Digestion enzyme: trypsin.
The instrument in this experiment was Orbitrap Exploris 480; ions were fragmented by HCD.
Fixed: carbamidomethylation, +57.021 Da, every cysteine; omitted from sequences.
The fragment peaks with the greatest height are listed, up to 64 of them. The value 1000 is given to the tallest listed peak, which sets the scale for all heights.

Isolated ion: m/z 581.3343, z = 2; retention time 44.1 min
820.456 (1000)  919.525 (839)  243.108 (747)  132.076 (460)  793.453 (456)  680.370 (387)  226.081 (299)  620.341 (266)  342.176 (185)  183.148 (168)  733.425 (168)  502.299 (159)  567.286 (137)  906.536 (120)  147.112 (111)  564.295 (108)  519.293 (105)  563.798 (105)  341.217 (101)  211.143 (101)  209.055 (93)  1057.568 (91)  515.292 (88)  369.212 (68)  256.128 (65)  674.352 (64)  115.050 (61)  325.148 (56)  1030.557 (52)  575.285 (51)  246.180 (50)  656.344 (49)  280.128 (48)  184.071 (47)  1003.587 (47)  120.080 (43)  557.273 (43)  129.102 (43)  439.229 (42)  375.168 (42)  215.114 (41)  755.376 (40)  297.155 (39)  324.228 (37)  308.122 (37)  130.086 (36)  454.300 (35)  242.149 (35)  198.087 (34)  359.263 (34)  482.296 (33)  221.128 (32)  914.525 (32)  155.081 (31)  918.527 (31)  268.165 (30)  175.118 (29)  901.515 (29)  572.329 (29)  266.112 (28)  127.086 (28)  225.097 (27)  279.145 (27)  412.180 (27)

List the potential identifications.
* TGPIILQTYR, probability 0.99

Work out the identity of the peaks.
y6 at 793.45 | y5 at 680.37 | y8(2+) at 502.30 | y4 at 567.29 | y7 at 906.54 | a4 at 341.22 | b4 at 369.21 | b3 at 256.13 | y8 at 1003.59 | y3 at 439.23 | a5 at 454.30 | b5 at 482.30 | y1 at 175.12 | prec-18(2+) at 572.33

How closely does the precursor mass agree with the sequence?
The error is -1.1 ppm relative to the theoretical m/z of 581.3350.

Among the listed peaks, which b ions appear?
b3, b4 and b5.

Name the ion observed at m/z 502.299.
The signal at m/z 502.299 is annotated y8(2+): the last 8 residues (PIILQTYR), charge 2+.

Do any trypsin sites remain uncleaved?
Zero missed sites.